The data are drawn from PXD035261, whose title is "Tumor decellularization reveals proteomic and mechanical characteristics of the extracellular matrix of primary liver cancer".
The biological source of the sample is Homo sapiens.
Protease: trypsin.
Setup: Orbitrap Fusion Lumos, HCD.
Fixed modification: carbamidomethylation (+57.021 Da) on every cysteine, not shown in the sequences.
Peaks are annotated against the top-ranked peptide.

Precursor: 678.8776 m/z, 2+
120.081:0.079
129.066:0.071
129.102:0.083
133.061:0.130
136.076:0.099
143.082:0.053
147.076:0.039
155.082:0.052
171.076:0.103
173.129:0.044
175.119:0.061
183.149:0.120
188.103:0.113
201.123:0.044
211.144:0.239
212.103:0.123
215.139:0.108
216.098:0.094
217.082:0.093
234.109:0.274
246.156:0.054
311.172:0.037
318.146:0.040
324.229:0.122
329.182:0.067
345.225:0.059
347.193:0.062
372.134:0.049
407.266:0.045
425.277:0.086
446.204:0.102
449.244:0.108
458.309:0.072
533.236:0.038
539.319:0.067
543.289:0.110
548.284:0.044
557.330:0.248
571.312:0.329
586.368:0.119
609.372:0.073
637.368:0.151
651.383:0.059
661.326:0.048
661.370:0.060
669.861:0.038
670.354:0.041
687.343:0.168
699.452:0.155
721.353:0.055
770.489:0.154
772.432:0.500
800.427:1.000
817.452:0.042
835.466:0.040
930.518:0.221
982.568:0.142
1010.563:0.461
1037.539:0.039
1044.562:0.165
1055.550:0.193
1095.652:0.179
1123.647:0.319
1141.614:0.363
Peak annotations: 133.061 is y1; 234.109 is y2; 347.193 is y3; 557.330 is y5; 543.289 is b5; 687.343 is b7; 800.427 is b8; 449.244 is b9++; 1010.563 is b10; 1123.647 is b11; 216.098 is y2-H2O; 217.082 is y2-NH3; 329.182 is y3-H2O; 539.319 is y5-H2O; 772.432 is a8; 982.568 is a10; 1095.652 is a11; 324.229 is IPL internal; 425.277 is PLLT internal
Putative peptide: RTAVDSGIPLLTN, probability 0.99
Precursor error: -0.2 ppm; Explained intensity: 49%; Cleavages seen: 7 of 12; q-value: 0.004; Order not fixed by the main ion series: R1-D5, S6-G7